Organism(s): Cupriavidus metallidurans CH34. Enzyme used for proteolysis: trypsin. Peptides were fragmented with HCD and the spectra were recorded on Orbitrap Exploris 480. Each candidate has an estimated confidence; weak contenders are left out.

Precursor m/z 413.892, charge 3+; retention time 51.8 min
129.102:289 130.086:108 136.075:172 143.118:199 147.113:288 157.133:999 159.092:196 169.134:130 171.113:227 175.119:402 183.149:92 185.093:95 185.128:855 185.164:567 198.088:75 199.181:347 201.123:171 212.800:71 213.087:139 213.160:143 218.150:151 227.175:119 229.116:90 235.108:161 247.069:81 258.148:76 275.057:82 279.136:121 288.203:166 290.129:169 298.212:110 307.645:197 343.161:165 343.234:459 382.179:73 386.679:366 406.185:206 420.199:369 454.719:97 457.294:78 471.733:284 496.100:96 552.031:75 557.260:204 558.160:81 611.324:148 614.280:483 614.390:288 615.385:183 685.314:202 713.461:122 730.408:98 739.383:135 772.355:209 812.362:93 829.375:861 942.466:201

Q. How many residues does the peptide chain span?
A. The peptide is 13 residues long.

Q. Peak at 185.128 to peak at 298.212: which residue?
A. For a gap of 113.084, the match is leucine or isoleucine (L/I), with residue mass 113.084.

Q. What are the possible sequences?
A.
#1 LALLGSAGHGGMR (prob. 99%)

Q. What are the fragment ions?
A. 157.133 = a2 | 829.375 = y9 | 185.128 = b2 | 614.280 = y6 | 175.119 = y1 | 420.199 = y4 | 386.679 = y8^2 | 199.181 = int. LL-28 | 471.733 = y10^2 | 171.113 = int. LG | 772.355 = y8 | 406.185 = y9-18^2 | 557.260 = y5 | 685.314 = y7 | 942.466 = y10 | 143.118 = int. LG-28 | 307.645 = y6^2 | 343.161 = y7^2 | 279.136 = y5^2 | 227.175 = int. LL | 298.212 = b3

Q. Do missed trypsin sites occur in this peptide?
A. Zero missed sites.

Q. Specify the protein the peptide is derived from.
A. Alpha/beta hydrolase fold protein (Rmet_4220, Q1LFI9), residues 145 to 157.

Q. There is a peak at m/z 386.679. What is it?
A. The signal at m/z 386.679 corresponds to y8^2, namely the last 8 residues (SAGHGGMR), charge 2+.